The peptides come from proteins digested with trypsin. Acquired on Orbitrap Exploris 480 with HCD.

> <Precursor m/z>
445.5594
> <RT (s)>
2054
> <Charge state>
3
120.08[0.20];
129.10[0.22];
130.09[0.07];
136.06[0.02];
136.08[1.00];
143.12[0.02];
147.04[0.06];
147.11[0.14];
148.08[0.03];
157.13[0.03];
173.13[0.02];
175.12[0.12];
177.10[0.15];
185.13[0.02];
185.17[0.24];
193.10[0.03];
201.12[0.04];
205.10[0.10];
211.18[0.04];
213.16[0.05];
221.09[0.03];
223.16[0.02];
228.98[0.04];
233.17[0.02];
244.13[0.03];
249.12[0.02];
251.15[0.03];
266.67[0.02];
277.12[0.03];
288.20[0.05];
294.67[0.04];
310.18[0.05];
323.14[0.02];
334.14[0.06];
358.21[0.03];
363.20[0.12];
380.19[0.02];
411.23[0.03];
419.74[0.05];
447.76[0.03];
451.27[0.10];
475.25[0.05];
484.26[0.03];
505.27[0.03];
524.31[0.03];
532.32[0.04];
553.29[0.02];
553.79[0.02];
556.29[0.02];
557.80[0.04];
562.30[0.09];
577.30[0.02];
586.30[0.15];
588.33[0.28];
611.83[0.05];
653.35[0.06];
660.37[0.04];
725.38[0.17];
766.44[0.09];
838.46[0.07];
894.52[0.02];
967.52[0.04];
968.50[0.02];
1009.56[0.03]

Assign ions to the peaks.
ion	m/z
y1	175.12
y2	288.20
y3	451.27
y4	588.33
y4^2	294.67
y5	725.38
y5^2	363.20
y6	838.46
y6^2	419.74
y7	967.52
y7^2	484.26
y8^2	557.80
y9^2	586.30
b2	221.09
y6-NH3^2	411.23
y7-H2O^2	475.25
y9-H2O^2	577.30
a2	193.10
internal GF-CO	177.10
internal GF	205.10
internal LH-CO	223.16
internal FE-CO	249.12
internal LH	251.15
internal FE	277.12
internal GFE	334.14
internal ELH	380.19
imm(F)	120.08
imm(Y)	136.08

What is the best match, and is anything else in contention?
YGFELHHYLR
Confidence in the match: high
Likely interfering peptide: LVNDKIELTYK (3+), giving y1 147.11, b2 213.16, y2 310.18, y4 524.31, y5 653.35, y6 766.44, y8 1009.56